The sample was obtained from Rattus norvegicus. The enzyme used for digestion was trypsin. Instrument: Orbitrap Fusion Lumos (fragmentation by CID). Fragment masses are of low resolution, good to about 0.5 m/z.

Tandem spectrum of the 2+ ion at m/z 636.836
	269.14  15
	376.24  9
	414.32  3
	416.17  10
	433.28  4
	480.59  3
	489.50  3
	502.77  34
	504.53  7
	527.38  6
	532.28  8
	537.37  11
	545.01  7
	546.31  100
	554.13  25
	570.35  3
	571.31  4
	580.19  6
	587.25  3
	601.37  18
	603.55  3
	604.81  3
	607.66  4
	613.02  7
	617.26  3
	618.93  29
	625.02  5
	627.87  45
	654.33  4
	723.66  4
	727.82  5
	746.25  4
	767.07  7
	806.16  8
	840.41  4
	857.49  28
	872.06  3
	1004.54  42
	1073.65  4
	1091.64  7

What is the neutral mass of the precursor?
Using (m/z − 1.00728) × 2, the mass is 1271.657 Da.

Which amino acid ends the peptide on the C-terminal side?
Y, that is, tyrosine.

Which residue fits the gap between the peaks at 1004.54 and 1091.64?
The two peaks differ by 87.10; this matches serine (S), residue mass 87.03.

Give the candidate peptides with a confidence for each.
1) (+229.16)-ALLDSQFSY: almost certain, 99%

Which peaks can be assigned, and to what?
| m/z | ion |
|---|---|
| 269.14 | y2 |
| 414.32 | b2 |
| 416.17 | y3 |
| 527.38 | b3 |
| 627.87 | parent-H2O^2 |
| 746.25 | y6 |
| 840.41 | b6-NH3 |
| 857.49 | b6 |
| 1004.54 | b7 |
| 1073.65 | b8-H2O |
| 1091.64 | b8 |

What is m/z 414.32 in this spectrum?
m/z 414.32, ion b2, the first 2 residues (AL), charge 1+.